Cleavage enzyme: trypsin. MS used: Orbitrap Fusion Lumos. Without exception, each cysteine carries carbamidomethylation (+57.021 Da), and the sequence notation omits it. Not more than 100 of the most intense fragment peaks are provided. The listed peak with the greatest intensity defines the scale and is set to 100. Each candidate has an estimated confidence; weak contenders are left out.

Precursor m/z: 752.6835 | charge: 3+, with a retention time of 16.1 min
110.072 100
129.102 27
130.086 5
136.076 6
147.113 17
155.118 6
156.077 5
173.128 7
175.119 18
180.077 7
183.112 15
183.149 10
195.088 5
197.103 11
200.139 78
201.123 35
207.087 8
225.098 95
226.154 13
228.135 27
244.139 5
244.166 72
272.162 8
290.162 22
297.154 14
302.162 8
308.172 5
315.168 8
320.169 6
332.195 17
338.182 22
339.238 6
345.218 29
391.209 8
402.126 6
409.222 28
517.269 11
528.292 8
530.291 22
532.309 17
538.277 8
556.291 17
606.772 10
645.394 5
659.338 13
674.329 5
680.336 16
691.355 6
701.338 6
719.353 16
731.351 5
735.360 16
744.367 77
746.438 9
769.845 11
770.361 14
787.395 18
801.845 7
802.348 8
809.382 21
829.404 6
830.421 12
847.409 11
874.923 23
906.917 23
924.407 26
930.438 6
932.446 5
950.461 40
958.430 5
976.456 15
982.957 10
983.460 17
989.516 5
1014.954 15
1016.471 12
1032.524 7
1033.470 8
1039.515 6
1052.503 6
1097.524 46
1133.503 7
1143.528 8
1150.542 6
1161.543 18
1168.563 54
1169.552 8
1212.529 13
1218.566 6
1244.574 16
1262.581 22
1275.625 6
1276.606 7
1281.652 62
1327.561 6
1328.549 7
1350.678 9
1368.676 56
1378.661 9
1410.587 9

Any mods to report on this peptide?
Yes, as follows: oxidation on M8.

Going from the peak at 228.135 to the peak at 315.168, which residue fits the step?
The separation is 87.033, consistent with serine (S) at residue mass 87.032.

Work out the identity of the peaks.
Imm-Y = 136.08; y1 = 175.12; a2 = 200.14; b2 = 228.14; b3-H2O = 297.15; b3 = 315.17; y5 = 517.27; y10^2+ = 606.77; y6 = 680.34; precursor-CH4SO^3+ = 731.35; y13-CH4SO^2+ = 769.85; y13^2+ = 801.85; y13^2+ M+1 = 802.35; y7 = 809.38; y15-CH4SO^2+ = 874.92; y15^2+ = 906.92; y8 = 924.41; y17-CH4SO^2+ = 982.96; y17-CH4SO^2+ M+1 = 983.46; y17^2+ = 1014.95; y9 = 1052.50; y10 = 1212.53; y11 = 1327.56

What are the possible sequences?
1) NLSEPIKM[+15.9949]DCKDEYGDVAR: high, 99%
Further peaks fit a co-eluting peptide: HSLAFYQEGQTPK, 2+, precursor 753.37. Ions: y1 = 147.11; b2 = 225.10; y2 = 244.17; b3 = 338.18; b4 = 409.22; y5 = 530.29; b5 = 556.29; y6 = 659.34; b6 = 719.35; y7 = 787.40; b7 = 847.41; y8 = 950.46; b8 = 976.46; b9 = 1033.47; y9 = 1097.52; y10 = 1168.56; b11 = 1262.58; y11 = 1281.65; y12 = 1368.68